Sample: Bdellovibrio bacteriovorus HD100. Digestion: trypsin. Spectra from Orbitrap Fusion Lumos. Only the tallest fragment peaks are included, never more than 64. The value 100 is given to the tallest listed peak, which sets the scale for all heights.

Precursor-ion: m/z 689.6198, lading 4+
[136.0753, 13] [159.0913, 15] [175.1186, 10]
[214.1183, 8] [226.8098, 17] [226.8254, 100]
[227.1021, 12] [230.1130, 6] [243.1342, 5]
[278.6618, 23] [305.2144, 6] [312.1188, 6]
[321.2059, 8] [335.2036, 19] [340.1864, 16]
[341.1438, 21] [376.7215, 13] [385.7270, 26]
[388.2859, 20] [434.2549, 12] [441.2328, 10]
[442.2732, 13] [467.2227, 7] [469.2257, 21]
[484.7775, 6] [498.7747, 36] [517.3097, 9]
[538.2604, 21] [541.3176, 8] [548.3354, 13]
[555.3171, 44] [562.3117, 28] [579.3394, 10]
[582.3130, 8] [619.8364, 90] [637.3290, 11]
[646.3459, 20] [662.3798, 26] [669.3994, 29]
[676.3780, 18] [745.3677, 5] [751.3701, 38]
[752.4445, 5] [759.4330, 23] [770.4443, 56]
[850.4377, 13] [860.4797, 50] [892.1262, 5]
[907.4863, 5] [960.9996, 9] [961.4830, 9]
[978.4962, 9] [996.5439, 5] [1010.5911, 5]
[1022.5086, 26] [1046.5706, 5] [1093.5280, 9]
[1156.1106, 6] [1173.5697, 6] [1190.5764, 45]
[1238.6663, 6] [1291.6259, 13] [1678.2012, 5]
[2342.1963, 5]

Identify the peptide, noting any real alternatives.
{"[+304.2071]-HNITPEIELITPDQVNVAYER": 0.99}

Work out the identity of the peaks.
[(136.0753, "immonium Y"), (175.1186, "y1"), (214.1183, "internal-VN"), (227.1021, "internal-PE"), (243.1342, "internal-EI"), (278.6618, "b2++"), (305.2144, "intact tag"), (335.2036, "b3++"), (340.1864, "internal-PEI"), (341.1438, "internal-PDQ"), (376.7215, "b4-H2O++"), (385.7270, "b4++"), (434.2549, "b5++"), (441.2328, "internal-ITPE"), (442.2732, "b1"), (467.2227, "y3"), (469.2257, "internal-PEIE"), (498.7747, "b6++"), (538.2604, "y4"), (555.3171, "b7++"), (582.3130, "internal-PEIEL"), (619.8364, "b8++"), (637.3290, "y5"), (669.3994, "b3"), (676.3780, "b9++"), (751.3701, "y6"), (752.4445, "b4-H2O"), (770.4443, "b4"), (850.4377, "y7"), (978.4962, "y8"), (996.5439, "b6"), (1093.5280, "y9"), (1190.5764, "y10"), (1238.6663, "b8"), (1291.6259, "y11")]